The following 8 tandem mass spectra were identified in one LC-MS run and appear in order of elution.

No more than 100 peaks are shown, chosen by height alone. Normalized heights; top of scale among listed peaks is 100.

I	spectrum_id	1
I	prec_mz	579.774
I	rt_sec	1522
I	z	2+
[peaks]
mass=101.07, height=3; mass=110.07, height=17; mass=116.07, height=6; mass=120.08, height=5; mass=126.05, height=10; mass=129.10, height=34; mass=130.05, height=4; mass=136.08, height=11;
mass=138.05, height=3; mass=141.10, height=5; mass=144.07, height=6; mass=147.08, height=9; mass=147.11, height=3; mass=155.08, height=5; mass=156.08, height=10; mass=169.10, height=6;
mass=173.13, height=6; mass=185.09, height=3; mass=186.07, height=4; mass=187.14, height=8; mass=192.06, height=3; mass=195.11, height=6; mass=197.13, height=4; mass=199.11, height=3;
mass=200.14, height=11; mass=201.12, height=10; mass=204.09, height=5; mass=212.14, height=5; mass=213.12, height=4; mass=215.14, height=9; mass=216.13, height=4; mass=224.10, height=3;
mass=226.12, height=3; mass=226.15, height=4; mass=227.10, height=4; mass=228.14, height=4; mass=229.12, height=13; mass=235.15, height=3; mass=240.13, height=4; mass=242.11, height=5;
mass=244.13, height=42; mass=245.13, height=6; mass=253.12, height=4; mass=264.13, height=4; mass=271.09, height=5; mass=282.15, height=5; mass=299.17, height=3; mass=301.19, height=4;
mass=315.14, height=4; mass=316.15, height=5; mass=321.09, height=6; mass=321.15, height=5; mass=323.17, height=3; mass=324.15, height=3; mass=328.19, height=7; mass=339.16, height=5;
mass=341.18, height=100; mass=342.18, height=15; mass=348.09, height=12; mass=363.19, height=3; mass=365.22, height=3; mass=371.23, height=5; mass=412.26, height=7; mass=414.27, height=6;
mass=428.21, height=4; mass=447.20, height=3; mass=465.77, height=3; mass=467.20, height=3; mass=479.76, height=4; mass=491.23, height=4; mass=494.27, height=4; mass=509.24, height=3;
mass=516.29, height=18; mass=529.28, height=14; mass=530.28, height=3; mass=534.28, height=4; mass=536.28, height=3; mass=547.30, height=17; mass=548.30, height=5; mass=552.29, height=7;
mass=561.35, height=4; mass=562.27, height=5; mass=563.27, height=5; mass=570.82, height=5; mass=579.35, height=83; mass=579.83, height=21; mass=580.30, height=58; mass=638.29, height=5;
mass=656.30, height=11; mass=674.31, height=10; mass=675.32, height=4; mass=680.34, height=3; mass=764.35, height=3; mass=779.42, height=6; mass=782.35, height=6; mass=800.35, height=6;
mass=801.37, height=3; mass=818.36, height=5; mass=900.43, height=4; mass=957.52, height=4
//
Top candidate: SGPPSTFGSPPQ (0.99)
Protein: Collagen alpha-1(III) chain (LOC103512163, A0A3Q0J477)
Protein's organism: Diaphorina citri
Neutral mass: 1157.533 Da
Matched peaks:
ion	m/z
Q immonium	101.07
F immonium	120.08
y1-NH3	130.05
y1	147.08
b3-H2O	224.10
y2-H2O	226.12
y2-NH3	227.10
b3	242.11
y2	244.13
y2 13C	245.13
internal-PPS-H2O	264.13
internal-PPS	282.15
y3-NH3	324.15
b4	339.16
y3	341.18
y3 13C	342.18
y4	428.21
b7-H2O	656.30
b7	674.31
b7 13C	675.32
b9-H2O	800.35

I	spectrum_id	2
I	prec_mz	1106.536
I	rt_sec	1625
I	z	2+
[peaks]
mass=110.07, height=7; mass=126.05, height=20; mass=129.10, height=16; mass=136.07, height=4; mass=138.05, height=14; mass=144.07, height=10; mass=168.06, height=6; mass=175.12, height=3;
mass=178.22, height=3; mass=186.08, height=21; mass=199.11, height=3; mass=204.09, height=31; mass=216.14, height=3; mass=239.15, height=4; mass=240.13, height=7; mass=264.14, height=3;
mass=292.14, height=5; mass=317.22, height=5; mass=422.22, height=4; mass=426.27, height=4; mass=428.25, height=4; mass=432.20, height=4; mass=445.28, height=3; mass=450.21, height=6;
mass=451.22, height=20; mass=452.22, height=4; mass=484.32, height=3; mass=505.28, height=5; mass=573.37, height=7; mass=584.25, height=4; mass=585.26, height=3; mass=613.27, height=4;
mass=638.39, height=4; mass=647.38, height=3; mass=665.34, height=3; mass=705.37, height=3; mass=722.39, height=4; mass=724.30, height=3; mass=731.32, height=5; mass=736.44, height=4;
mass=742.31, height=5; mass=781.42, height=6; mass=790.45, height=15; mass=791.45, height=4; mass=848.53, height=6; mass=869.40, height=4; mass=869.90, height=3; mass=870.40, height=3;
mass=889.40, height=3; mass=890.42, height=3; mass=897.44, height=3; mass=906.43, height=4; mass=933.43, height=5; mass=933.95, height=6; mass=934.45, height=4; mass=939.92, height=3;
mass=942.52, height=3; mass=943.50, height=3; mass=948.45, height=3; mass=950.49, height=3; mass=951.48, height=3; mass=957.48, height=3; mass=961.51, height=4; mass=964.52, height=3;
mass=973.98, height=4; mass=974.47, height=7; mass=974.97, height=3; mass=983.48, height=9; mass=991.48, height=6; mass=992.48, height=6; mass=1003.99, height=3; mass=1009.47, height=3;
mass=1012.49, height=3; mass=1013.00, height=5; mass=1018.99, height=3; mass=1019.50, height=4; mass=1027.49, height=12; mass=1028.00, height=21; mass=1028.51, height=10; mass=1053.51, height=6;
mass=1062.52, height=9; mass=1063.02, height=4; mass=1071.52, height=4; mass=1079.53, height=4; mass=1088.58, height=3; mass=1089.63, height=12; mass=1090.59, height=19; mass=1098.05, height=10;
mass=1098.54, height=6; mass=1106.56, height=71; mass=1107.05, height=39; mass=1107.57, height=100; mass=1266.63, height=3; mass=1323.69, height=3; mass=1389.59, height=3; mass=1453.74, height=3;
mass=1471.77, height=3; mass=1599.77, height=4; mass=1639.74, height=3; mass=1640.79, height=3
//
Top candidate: ASPGHYEFGNSELSYKQKVA (0.99)
Protein: PDZ and LIM domain protein 3 isoform X1 (LOC103517780, A0A1S3DG36)
Protein's organism: Diaphorina citri
Neutral mass: 2211.057 Da
Matched peaks:
ion	m/z
H immonium	110.07
Y immonium	136.07
y3	317.22
y4-NH3	428.25
b5-H2O	432.20
y4	445.28
b5	450.21
y5	573.37
b6	613.27
b7-H2O	724.30
y6	736.44
b7	742.31
b8	889.40
b17-NH3(2+)	939.92
b17(2+)	948.45
b18(2+)	1012.49
y18-NH3(2+)	1018.99
y18-NH3(2+) 13C	1019.50
y18(2+)	1027.49
b19-NH3(2+)	1053.51
y19-NH3(2+)	1062.52
y19-NH3(2+) 13C	1063.02
y12	1323.69
b13	1389.59
y13-NH3	1453.74
y14	1599.77

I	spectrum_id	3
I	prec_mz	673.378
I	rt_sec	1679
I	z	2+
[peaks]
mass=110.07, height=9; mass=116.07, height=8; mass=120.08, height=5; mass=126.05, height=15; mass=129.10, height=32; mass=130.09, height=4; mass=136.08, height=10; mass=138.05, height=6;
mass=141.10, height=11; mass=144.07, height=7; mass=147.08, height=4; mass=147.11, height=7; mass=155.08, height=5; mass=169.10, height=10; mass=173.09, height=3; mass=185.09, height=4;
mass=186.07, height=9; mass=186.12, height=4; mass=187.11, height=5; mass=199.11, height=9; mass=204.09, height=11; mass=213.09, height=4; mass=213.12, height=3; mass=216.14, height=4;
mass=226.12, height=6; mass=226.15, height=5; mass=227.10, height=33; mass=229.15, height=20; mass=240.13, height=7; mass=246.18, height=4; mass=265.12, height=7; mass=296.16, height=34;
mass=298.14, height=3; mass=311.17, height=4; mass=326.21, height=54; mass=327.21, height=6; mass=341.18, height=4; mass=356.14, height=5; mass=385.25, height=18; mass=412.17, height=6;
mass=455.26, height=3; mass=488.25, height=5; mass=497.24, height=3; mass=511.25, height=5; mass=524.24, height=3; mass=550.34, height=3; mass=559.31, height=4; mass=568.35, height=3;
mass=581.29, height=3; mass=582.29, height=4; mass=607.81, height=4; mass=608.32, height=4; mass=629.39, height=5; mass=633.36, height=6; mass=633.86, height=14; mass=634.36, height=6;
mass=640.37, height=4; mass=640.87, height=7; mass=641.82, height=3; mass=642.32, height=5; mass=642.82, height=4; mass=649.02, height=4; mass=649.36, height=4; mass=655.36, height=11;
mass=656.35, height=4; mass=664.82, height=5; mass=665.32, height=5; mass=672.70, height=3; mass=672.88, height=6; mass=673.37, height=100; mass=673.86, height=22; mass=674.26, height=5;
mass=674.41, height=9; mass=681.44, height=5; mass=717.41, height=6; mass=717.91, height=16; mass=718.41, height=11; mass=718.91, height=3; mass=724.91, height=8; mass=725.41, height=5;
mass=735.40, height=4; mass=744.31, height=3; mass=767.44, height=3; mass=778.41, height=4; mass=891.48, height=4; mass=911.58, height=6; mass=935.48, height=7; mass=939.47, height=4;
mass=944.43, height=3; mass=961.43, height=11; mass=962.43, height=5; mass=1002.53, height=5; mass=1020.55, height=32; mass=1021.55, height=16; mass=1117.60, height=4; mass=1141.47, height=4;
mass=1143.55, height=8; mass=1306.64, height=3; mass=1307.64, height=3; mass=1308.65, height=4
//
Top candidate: (-17.03)-QKSKILSHDPPL (0.95)
Protein: Farnesyl pyrophosphate synthase (LOC103509305, A0A3Q0IYI5)
Protein's organism: Diaphorina citri
Neutral mass: 1344.741 Da
Matched peaks:
ion	m/z
H immonium	110.07
y2	229.15
b2	240.13
y3	326.21
y3 13C	327.21
b4	455.26
b5-H2O	550.34
b10(2+)	559.31
b5	568.35
y6	665.32
b6	681.44
y7	778.41
y8	891.48
b9-H2O	1002.53
b9	1020.55
b9 13C	1021.55
b10	1117.60

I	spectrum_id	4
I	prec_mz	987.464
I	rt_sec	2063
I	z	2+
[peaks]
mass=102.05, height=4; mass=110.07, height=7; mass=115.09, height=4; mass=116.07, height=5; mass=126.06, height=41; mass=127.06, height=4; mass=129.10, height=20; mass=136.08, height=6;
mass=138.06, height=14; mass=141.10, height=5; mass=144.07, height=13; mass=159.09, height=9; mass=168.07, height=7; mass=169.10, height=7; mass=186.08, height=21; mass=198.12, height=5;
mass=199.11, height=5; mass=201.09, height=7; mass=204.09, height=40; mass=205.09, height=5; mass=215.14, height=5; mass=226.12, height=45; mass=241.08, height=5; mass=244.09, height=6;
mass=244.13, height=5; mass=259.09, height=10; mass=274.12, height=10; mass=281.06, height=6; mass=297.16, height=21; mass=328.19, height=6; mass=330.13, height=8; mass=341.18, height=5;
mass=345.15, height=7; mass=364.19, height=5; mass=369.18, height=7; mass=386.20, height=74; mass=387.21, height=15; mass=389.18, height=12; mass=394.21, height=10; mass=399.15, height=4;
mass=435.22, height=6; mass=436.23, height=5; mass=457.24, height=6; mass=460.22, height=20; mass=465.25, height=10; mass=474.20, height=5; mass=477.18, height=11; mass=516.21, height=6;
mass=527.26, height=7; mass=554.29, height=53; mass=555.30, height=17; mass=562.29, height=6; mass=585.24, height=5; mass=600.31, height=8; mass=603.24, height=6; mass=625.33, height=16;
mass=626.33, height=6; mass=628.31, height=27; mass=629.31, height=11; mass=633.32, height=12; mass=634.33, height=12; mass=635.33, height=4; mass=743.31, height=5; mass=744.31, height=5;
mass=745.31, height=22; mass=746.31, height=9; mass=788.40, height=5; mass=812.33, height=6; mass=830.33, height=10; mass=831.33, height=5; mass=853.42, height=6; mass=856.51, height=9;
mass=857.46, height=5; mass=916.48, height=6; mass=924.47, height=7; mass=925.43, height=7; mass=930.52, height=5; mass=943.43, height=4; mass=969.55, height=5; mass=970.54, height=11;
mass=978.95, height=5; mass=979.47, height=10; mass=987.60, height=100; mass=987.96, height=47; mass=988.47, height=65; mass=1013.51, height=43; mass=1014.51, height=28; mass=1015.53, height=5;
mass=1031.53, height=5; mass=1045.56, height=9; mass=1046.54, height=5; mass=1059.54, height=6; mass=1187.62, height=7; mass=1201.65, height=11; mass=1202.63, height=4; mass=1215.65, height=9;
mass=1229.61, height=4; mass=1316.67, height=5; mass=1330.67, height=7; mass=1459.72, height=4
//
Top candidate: SWAEESASIPQYAPAPQAA (0.99)
Protein: Small ribosomal subunit protein uS2 (Q0PXX8)
Protein's organism: Diaphorina citri
Neutral mass: 1972.913 Da
Matched peaks:
ion	m/z
E immonium	102.05
Y immonium	136.08
W immonium	159.09
b2	274.12
internal-APQ	297.16
internal-AEE	330.13
b3	345.15
y4-NH3	369.18
y4	386.20
y4 13C	387.21
internal-PQY	389.18
internal-PAPQ	394.21
y5	457.24
internal-PQYA	460.22
internal-PAPQA	465.25
b4	474.20
internal-WAEE	516.21
y6	554.29
y6 13C	555.30
b5-H2O	585.24
b5	603.24
y7	625.33
y7 13C	626.33
internal-PQYAPA	628.31
internal-PQYAPA 13C	629.31
y8	788.40
b8-H2O	830.33
b8-H2O 13C	831.33
precursor-NH3(2+)	978.95
y10	1013.51
y10 13C	1014.51

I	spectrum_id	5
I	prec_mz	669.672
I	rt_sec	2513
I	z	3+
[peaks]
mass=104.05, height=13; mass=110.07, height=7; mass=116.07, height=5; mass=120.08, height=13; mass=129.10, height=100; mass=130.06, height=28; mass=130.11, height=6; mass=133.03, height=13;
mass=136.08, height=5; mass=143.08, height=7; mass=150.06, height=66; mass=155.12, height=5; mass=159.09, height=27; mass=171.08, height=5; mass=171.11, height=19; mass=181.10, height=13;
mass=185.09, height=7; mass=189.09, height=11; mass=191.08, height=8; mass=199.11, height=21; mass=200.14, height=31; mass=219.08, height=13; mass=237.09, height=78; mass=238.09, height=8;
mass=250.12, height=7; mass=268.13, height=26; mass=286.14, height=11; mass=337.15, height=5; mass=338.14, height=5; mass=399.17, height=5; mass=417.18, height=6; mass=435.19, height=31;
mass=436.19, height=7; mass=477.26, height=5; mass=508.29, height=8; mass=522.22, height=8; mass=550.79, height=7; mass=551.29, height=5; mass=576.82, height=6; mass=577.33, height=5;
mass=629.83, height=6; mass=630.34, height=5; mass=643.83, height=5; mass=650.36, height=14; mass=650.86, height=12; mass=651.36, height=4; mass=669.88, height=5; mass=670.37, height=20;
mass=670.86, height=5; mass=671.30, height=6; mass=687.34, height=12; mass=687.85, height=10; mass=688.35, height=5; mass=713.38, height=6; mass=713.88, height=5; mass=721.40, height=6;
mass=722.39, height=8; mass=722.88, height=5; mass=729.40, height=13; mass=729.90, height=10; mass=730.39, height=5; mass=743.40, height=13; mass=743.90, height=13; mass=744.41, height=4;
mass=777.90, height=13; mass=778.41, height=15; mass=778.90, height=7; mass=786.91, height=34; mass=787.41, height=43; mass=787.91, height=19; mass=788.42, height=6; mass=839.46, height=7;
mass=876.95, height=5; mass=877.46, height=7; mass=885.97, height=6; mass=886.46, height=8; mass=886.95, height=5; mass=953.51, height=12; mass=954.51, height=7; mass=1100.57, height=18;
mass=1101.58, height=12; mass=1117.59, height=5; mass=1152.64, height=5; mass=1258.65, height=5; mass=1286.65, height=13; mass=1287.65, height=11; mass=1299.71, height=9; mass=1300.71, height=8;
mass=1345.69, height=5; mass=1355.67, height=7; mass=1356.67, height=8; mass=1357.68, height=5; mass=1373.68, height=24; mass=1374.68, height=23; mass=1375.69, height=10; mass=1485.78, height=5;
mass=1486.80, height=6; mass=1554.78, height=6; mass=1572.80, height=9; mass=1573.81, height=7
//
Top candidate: AKPTELREINFWSPTSM (0.99)
Protein: Uncharacterized protein LOC103506185 (LOC103506185, A0A3Q0ILN7)
Protein's organism: Diaphorina citri
Neutral mass: 2005.994 Da
Matched peaks:
ion	m/z
M immonium	104.05
F immonium	120.08
y1	150.06
W immonium	159.09
internal-TS-H2O	171.08
internal-PT-CO	171.11
internal-PT-H2O	181.10
internal-SP	185.09
internal-TS	189.09
internal-PT	199.11
b2	200.14
y2-H2O	219.08
y2	237.09
y2 13C	238.09
internal-SPT-H2O	268.13
internal-SPT	286.14
y3	338.14
y4-H2O	417.18
y4	435.19
y4 13C	436.19
y5	522.22
b10(2+)	576.82
b10(2+) 13C	577.33
b11(2+)	650.36
b11(2+) 13C	650.86
b11(2+) 13C2	651.36
b12(2+)	743.40
b12(2+) 13C	743.90
b13-H2O(2+)	777.90
b13-H2O(2+) 13C	778.41
b13-H2O(2+) 13C2	778.90
b13(2+)	786.91
b13(2+) 13C	787.41
b13(2+) 13C2	787.91
b13(2+) 13C3	788.42
b15-H2O(2+)	876.95
b15(2+)	885.97
b15(2+) 13C	886.46
b10	1152.64
b11	1299.71
b11 13C	1300.71
b12	1485.78
b12 13C	1486.80

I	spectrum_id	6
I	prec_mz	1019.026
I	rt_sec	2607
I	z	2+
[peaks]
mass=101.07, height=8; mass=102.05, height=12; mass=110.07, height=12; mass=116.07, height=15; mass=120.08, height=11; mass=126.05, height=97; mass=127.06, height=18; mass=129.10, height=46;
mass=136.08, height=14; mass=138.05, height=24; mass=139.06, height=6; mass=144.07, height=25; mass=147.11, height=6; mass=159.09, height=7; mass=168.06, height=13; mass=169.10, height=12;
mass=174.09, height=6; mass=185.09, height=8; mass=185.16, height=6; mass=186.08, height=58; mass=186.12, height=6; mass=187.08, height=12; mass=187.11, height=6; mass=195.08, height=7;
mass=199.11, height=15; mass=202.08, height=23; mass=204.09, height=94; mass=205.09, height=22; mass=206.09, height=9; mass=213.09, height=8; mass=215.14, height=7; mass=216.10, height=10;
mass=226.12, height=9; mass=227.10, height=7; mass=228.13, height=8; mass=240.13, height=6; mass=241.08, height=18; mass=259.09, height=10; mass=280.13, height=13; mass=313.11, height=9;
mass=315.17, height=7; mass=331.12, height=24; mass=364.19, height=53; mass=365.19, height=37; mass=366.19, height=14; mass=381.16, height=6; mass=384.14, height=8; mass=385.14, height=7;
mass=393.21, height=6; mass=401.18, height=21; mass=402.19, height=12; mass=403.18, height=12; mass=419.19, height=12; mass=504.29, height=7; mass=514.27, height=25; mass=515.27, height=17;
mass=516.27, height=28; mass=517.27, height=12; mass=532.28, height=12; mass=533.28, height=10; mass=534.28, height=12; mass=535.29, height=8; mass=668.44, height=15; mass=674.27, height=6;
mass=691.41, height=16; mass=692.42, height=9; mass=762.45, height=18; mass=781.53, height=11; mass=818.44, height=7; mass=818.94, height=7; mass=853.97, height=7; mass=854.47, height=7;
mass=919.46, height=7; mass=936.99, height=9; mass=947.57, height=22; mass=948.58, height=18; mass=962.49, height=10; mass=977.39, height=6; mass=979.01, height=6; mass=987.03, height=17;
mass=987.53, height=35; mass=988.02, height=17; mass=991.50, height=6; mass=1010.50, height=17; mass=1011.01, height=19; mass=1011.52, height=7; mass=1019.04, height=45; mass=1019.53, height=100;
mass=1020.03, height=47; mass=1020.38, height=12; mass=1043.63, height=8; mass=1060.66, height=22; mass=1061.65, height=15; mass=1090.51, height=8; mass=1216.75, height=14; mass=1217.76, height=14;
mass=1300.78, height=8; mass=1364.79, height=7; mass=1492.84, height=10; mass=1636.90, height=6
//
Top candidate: NSEAGSGAM(+15.99)GVLGKAKGLLNF (0.99)
Protein: Uncharacterized protein LOC103507921 isoform X2 (LOC103507921, A0A3Q0IVQ9)
Protein's organism: Diaphorina citri
Neutral mass: 2036.037 Da
Matched peaks:
ion	m/z
E immonium	102.05
F immonium	120.08
a2	174.09
b2	202.08
internal-AGS	216.10
y2	280.13
b3-H2O	313.11
b3	331.12
b4-H2O	384.14
b4-NH3	385.14
y3	393.21
b8	674.27
y6	691.41
y6 13C	692.42
y7	762.45
y17(2+)	818.44
y17(2+) 13C	818.94
y18(2+)	853.97
y18(2+) 13C	854.47
y9	947.57
y9 13C	948.58
b11	977.39
precursor-CH4SO(2+)	987.03
precursor-CH4SO(2+) 13C	987.53
precursor-CH4SO(2+) 13C2	988.02
precursor-NH3(2+)	1010.50
precursor-NH3(2+) 13C	1011.01
precursor-NH3(2+) 13C2	1011.52
y10-NH3	1043.63
y10	1060.66
y12	1216.75

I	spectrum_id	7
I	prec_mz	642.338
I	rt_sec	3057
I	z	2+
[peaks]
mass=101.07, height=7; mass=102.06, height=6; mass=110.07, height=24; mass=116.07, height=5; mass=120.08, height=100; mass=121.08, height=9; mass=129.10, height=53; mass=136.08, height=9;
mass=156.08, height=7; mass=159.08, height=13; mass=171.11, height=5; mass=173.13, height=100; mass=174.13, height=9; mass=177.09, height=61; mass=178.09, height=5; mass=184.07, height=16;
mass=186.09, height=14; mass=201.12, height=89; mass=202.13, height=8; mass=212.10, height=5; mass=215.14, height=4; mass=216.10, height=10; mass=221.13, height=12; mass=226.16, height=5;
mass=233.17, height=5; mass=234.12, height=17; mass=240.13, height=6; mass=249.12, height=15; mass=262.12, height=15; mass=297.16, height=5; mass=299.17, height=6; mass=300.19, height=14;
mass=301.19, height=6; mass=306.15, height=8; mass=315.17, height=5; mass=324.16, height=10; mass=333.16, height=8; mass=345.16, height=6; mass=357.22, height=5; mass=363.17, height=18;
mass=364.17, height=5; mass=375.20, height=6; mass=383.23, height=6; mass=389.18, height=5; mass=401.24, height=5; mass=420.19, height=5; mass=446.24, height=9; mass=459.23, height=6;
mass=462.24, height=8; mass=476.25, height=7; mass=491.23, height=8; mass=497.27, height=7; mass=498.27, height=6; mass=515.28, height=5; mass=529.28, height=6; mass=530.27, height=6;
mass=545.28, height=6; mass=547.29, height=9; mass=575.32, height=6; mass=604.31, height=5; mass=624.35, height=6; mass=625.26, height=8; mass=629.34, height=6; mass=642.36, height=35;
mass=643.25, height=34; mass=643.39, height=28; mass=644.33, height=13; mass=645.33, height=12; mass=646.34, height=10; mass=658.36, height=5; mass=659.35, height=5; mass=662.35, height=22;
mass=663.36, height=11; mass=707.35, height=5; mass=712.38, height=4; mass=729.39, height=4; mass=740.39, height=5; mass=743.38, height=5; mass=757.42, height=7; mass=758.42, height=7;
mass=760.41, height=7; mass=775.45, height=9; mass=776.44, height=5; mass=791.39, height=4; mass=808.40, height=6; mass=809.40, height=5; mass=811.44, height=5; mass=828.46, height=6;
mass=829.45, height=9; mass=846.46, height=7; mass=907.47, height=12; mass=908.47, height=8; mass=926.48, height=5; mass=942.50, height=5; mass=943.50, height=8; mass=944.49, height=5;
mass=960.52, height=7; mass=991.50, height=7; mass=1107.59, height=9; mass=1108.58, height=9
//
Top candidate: TVVTNFLANFTG (0.99)
Protein: ATP synthase subunit alpha, mitochondrial-like (LOC108253615, A0A3Q0JCM3)
Protein's organism: Diaphorina citri
Neutral mass: 1282.661 Da
Matched peaks:
ion	m/z
F immonium	120.08
F immonium 13C	121.08
y2-H2O	159.08
a2	173.13
a2 13C	174.13
y2	177.09
y2 13C	178.09
internal-AN	186.09
b2	201.12
b2 13C	202.13
internal-TN	216.10
internal-FT-CO	221.13
internal-NF-CO	234.12
internal-FT	249.12
internal-NF	262.12
internal-VTN-H2O	297.16
internal-LAN	299.17
b3	300.19
y3-H2O	306.15
internal-VTN	315.17
y3	324.16
internal-ANF	333.16
internal-TNF-H2O	345.16
internal-TNF	363.17
internal-TNF 13C	364.17
internal-NFL	375.20
b4-H2O	383.23
b4	401.24
y4-H2O	420.19
internal-NFLA	446.24
internal-VTNF	462.24
internal-TNFL	476.25
y5-H2O	491.23
b5-H2O	497.27
b5-NH3	498.27
b5	515.28
y6-H2O	604.31
b6-H2O	644.33
b6	662.35
b6 13C	663.36
b7-H2O	757.42
b7	775.45
b8-H2O	828.46
b8-NH3	829.45
b8	846.46
b9-H2O	942.50
b9-NH3	943.50
b9	960.52
b10	1107.59

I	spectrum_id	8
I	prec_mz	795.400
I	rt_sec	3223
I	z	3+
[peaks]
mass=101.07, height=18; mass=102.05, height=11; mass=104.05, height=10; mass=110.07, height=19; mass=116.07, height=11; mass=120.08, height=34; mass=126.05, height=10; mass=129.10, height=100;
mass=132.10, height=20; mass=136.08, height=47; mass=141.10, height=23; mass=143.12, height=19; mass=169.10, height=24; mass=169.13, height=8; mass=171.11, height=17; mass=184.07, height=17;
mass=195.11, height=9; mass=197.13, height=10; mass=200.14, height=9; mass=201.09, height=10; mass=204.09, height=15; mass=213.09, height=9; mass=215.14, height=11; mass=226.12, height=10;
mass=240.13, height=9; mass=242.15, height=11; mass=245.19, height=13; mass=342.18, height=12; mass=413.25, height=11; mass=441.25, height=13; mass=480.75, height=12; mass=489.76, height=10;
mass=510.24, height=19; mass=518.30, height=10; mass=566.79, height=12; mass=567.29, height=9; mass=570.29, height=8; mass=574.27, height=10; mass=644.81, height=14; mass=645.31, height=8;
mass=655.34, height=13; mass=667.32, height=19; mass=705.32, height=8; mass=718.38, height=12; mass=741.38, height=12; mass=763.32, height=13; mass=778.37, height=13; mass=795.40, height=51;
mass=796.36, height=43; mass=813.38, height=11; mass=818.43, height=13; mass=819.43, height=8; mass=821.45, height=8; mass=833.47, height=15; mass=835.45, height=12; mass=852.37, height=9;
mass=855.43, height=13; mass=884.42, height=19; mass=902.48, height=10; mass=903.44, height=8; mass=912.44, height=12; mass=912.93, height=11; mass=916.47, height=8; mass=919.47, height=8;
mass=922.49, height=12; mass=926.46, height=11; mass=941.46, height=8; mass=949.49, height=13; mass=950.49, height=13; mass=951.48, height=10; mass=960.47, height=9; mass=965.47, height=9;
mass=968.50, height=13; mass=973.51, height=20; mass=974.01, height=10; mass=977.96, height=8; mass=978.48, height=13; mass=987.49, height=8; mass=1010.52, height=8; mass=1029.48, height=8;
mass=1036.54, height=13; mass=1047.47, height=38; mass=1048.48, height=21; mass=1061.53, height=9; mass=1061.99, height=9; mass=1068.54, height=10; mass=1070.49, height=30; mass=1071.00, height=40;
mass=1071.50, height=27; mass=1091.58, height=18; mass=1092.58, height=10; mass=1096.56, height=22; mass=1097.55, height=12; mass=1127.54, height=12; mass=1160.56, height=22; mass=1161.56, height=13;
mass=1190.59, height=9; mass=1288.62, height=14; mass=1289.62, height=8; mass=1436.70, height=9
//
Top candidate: APGQTKDDAYLQFMKEMQGLL (0.90)
Protein: WW domain-binding protein 11 (LOC103512779, A0A1S3D6Z1)
Protein's organism: Diaphorina citri
Neutral mass: 2383.178 Da
Matched peaks:
ion	m/z
Q immonium	101.07
E immonium	102.05
M immonium	104.05
F immonium	120.08
y1	132.10
Y immonium	136.08
a2	141.10
b2	169.10
b3	226.12
y2	245.19
b12(2+)	644.81
b12(2+) 13C	645.31
precursor(3+)	795.40
b8	813.38
b9	884.42
b16-H2O(2+)	903.44
b16(2+)	912.44
y8	949.49
y8 13C	950.49
y8 13C2	951.48
y16(2+)	965.47
b17(2+)	977.96
b10-H2O	1029.48
b10	1047.47
b10 13C	1048.48
b19-NH3(2+)	1061.99
b19(2+)	1070.49
b19(2+) 13C	1071.00
b19(2+) 13C2	1071.50
y9	1096.56
b11	1160.56
b11 13C	1161.56
b12	1288.62

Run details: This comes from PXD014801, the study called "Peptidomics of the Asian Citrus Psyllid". This sample is of Diaphorina citri origin. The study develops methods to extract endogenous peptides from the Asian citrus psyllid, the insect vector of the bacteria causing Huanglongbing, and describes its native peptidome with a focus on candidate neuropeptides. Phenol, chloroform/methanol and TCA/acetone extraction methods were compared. No protease step here; the peptides were measured undigested. Note that the instrument was Orbitrap Fusion Lumos.